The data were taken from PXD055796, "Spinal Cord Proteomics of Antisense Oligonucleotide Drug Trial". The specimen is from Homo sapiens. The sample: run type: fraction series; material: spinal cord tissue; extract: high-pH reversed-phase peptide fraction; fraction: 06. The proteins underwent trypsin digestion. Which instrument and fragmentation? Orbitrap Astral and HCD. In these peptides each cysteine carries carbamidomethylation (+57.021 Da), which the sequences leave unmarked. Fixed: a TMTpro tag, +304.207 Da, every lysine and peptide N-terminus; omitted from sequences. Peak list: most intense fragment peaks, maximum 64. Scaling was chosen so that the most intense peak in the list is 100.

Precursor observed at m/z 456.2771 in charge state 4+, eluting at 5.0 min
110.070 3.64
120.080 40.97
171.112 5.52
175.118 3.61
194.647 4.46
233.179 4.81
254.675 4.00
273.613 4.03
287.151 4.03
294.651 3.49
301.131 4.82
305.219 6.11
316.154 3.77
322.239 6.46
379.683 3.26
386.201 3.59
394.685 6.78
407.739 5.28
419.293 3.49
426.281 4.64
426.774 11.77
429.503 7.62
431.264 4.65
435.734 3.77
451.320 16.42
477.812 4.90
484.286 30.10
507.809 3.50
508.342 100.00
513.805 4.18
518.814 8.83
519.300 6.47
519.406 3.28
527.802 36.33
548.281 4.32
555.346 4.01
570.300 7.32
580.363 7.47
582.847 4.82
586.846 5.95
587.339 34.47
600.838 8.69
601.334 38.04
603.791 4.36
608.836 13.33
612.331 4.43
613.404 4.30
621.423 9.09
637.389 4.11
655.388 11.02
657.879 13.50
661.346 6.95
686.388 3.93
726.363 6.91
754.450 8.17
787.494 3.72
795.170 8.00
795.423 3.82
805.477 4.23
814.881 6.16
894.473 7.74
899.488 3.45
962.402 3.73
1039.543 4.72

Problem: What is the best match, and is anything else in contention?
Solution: {"KDDSFLGK": "98%"}

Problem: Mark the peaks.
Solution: 508.342 [y2], 120.080 [imm F], 601.334 [b5(2+)], 527.802 [b4(2+)], 484.286 [b3(2+)], 451.320 [y1], 657.879 [b6(2+)], 426.774 [b2(2+)], 621.423 [y3], 171.112 [int LG], 254.675 [y2(2+)], 686.388 [b7(2+)]

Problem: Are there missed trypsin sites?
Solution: 1 altogether: after K1.

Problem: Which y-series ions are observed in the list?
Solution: y1, y2 and y3.

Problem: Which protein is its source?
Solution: Alpha-parvin (PARVA, Q9NVD7), residues 25 to 32.